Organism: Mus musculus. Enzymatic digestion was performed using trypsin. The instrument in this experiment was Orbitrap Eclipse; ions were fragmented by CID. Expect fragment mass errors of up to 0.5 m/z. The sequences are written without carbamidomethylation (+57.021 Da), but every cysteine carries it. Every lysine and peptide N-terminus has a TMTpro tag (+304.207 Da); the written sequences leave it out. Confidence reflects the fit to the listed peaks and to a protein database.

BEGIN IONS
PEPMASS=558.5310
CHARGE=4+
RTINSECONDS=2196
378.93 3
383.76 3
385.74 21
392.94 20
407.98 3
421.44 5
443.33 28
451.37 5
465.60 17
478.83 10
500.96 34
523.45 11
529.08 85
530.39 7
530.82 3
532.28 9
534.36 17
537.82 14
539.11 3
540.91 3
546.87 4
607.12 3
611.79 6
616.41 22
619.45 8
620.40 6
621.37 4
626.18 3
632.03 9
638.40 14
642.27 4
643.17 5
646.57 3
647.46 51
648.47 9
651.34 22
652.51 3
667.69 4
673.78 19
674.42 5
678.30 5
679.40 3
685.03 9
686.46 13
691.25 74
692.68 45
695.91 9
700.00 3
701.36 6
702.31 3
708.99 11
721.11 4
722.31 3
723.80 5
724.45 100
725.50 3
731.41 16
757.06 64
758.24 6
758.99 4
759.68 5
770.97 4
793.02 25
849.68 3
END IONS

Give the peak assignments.
385.74 y3++
443.33 y4++
500.96 y5++
638.40 y7++
695.91 y8++
724.45 y9++
793.02 y10++
529.08 y10+++
534.36 b3
647.46 b4
392.94 b5++
478.83 b7++
616.41 b9++
673.78 b10++
731.41 b11++
648.47 b4 13C

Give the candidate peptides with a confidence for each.
* TAGIHGDCDDDKYR (prob. 99%)

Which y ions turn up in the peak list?
y3, y4, y5, y7, y8, y9 and y10.

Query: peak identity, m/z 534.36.
The ion at m/z 534.36 is b3, corresponding to the first 3 residues (TAG), charge 1+.

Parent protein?
Zinc finger protein-like 1 (Zfpl1, Q9DB43), residues 223 to 236; number of other genes with the same peptide: 1.